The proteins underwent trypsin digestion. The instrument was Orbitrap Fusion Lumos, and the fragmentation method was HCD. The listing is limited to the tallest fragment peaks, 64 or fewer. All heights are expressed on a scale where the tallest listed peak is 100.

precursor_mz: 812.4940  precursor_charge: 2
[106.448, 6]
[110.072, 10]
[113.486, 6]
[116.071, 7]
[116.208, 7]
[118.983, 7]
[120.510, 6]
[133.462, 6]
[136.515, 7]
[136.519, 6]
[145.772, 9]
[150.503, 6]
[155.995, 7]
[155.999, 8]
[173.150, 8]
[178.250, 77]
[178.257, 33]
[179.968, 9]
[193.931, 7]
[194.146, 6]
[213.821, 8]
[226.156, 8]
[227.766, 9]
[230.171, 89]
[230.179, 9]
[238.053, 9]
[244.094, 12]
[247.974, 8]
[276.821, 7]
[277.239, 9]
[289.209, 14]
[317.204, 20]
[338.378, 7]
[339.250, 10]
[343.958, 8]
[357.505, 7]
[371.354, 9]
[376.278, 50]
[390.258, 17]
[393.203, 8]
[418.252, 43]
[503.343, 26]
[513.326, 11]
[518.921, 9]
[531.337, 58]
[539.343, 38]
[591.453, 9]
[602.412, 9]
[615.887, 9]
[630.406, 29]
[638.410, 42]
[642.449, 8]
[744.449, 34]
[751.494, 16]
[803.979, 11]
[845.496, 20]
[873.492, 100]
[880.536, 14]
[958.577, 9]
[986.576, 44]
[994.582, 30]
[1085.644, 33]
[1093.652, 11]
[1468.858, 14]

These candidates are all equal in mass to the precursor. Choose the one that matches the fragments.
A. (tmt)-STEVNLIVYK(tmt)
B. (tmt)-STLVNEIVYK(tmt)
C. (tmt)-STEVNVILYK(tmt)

(tmt)-STLVNEIVYK(tmt), labeled B.

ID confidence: confident
Identified fragments: 230.17 -> whole tag, 244.09 -> int. NE, 289.21 -> a1, 317.20 -> b1, 376.28 -> y1, 390.26 -> a2, 418.25 -> b2, 503.34 -> a3, 513.33 -> b3-H2O, 531.34 -> b3, 539.34 -> y2, 602.41 -> a4, 630.41 -> b4, 638.41 -> y3, 744.45 -> b5, 751.49 -> y4, 803.98 -> precursor-NH3++, 845.50 -> a6, 873.49 -> b6, 880.54 -> y5, 958.58 -> a7, 986.58 -> b7, 994.58 -> y6, 1085.64 -> b8, 1093.65 -> y7